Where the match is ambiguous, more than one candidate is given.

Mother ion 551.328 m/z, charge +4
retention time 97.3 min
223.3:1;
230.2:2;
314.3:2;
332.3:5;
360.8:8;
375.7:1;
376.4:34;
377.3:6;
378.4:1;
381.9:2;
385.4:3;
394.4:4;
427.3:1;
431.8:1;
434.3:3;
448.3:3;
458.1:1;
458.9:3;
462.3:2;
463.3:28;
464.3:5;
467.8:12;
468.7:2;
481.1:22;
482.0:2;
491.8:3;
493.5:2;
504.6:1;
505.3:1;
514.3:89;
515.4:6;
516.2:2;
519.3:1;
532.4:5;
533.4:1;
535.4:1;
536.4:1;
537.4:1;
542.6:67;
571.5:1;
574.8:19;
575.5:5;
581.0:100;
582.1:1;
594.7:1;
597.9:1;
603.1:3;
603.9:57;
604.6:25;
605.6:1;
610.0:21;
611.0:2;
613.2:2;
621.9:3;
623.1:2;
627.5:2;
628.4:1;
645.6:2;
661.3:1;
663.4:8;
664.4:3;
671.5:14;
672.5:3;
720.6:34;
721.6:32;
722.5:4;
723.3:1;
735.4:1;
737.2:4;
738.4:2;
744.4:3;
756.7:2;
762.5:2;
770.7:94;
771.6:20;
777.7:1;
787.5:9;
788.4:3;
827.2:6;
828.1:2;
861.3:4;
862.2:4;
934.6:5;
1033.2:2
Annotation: y1 at 376.4, y2 at 463.3, y4 at 663.4, y4^2 at 332.3, y5 at 762.5, y7^2 at 481.1, y14^2 at 787.5, b7^2 at 493.5, b10^2 at 621.9, b11^2 at 671.5, b12^2 at 720.6, b13^2 at 770.7, b14^2 at 827.2, y3-H2O at 532.4, y5-H2O at 744.4, y1+i at 377.3, y3-H2O+i at 533.4, y4+i at 664.4
Putative peptide: (+229.16)-VYHAGEVLSGVVVISSK(+229.16)
Match probability: 99%
PTMs: a TMT 6/10/11-plex tag on the N-terminus and a TMT 6/10/11-plex tag on K17
Formula: C95[13C]8H170N22[15N]2O28
Calculated mass: 2201.2825 Da
Explained intensity: 33%
Bonds covered: 9 of 16
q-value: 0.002
Protein: Vacuolar protein sorting-associated protein 26C (VPS26C, O14972)
Protein positions: 15-31
Neutral mass: 2201.283 Da

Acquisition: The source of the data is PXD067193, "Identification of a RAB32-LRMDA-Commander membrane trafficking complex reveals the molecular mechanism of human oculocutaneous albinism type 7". The sample analysed here came from Homo sapiens. Experimental condition: material: GFP-trap pulldown from cultured cells; treatment: GFP-trap pull-down; method: TMT 10plex, high-pH fractionated, SPS-MS3, Proteome Discoverer result file. Enzyme: trypsin. Ions fragmented via CID. Expect fragment mass errors of up to 0.5 m/z.